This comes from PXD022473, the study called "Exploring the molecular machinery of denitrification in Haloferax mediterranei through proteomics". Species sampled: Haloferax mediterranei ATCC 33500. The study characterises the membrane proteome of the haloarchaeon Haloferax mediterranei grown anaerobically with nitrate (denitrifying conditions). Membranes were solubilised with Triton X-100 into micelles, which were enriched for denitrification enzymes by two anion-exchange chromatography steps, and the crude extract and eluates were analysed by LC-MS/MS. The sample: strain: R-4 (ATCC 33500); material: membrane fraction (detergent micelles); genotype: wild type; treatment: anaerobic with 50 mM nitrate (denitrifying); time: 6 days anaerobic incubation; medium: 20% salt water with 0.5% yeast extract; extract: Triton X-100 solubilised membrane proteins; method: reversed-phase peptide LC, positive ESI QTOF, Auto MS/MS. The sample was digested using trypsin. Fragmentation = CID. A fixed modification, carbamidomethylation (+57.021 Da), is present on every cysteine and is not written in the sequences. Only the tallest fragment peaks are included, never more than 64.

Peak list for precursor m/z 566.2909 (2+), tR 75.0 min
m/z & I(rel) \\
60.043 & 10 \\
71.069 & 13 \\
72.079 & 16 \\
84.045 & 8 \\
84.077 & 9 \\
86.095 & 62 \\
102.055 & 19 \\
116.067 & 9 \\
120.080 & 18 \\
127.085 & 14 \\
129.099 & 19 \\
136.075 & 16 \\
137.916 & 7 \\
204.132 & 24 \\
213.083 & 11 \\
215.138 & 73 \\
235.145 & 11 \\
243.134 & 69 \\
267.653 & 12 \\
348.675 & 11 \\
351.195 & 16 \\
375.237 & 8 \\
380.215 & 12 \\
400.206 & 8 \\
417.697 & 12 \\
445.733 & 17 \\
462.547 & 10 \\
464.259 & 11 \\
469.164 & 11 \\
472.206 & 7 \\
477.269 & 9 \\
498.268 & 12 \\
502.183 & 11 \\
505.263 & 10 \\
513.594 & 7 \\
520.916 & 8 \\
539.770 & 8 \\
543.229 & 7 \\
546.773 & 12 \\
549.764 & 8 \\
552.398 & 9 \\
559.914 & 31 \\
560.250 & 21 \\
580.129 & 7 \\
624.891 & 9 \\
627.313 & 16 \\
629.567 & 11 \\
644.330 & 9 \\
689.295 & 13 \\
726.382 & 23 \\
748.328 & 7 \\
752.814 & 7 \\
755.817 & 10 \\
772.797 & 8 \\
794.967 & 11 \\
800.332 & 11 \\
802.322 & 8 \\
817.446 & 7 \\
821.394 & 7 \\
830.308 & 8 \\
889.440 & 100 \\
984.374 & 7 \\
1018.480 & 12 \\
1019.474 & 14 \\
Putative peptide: LEYVEFFGK [confident, 99%]
Modifications: none
Precursor error: +2.2 ppm
Matched intensity: 50%
From protein: A-type ATP synthase subunit I (atpI, I3R1C6)
Residues: 699-707
What each peak is: 72.079 is imm V, 84.045 is imm E-H2O, 86.095 is imm L/I, 102.055 is imm E, 120.080 is imm F, 136.075 is imm Y, 204.132 is y2, 215.138 is a2, 243.134 is b2, 477.269 is a4, 498.268 is y4, 505.263 is b4, 627.313 is y5, 726.382 is y6, 889.440 is y7, 1018.480 is y8, 1019.474 is y8 M+1